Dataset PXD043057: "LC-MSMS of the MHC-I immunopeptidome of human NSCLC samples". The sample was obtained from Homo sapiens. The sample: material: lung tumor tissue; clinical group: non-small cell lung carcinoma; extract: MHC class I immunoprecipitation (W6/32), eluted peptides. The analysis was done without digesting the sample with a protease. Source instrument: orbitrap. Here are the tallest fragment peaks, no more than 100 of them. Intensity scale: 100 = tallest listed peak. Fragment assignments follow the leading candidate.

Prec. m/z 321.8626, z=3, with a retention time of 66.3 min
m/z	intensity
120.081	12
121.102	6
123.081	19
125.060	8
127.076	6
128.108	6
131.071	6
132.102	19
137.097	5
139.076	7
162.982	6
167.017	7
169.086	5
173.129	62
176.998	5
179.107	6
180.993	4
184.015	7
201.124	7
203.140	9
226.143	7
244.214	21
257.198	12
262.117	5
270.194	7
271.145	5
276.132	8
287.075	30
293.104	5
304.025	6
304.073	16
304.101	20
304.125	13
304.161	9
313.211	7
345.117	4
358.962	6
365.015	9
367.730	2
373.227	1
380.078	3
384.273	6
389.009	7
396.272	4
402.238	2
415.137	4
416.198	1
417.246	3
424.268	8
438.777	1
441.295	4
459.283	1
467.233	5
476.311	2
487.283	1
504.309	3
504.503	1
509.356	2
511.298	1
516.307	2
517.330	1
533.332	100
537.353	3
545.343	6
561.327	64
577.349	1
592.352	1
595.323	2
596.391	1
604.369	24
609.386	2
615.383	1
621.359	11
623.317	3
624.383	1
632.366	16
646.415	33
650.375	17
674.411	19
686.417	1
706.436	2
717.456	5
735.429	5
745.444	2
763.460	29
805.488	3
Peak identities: y_1 132.102, a_2 173.129, b_2 201.124, y_2 203.140, y_8++ 438.777, b_5 511.298, a_6 596.391, y_5 609.386, b_6 624.383, y_6 706.436, y_7 763.460
ID: SLGPRIHAL [0.99]
Mods: none; Chemical formula: C43H74N14O11; Calculated mass: 962.5661 Da; Precursor mass error: -0.2 ppm; Backbone bonds with an ion: 8 of 8; Protein match: Cyclin-dependent kinase 17 (CDK17, Q00537); Residues whose order the peaks leave open: none